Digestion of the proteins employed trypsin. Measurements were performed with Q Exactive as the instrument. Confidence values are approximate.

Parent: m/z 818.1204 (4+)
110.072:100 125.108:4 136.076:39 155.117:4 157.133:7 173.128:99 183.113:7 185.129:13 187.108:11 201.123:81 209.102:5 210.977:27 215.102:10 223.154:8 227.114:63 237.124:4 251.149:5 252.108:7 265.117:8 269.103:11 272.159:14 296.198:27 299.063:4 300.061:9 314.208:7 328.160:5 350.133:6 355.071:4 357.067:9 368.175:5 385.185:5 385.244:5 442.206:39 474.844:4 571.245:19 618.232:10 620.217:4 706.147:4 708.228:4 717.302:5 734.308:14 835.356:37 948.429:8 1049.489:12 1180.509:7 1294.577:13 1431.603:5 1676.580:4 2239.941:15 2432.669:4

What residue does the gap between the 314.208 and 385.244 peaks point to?
The gap is 71.036, which matches alanine (A), residue mass 71.037.

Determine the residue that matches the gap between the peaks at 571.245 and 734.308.
The spacing comes out at 163.063. That corresponds to tyrosine (Y), residue mass 163.063.

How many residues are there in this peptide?
It contains 29 residues.

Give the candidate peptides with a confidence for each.
  ISIAYDMHVGDEQEHLHNMTITYEGGTHA | 99%

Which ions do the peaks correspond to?
immonium H = 110.072, immonium Y = 136.076, int(IA-CO) = 157.133, a2 = 173.128, b2-H2O = 183.113, int(IA) = 185.129, b2 = 201.123, y2-H2O = 209.102, int(HL-CO) = 223.154, y2 = 227.114, int(TY-CO) = 237.124, int(HL) = 251.149, int(HN) = 252.108, int(TY) = 265.117, int(SIA) = 272.159, b3-H2O = 296.198, b3 = 314.208, y3 = 328.160, int(AYD) = 350.133, int(MHV) = 368.175, y4 = 385.185, b4 = 385.244, y5 = 442.206, y6 = 571.245, y7 = 734.308, y8 = 835.356, y9 = 948.429, y10 = 1049.489, y11 = 1180.509, y12 = 1294.577, y20 = 2239.941

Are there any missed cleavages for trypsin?
No.

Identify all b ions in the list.
b2, b3 and b4.

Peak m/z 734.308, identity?
At m/z 734.308: y7, corresponding to the last 7 residues (YEGGTHA), charge 1+.

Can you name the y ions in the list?
y2, y3, y4, y5, y6, y7, y8, y9, y10, y11, y12 and y20.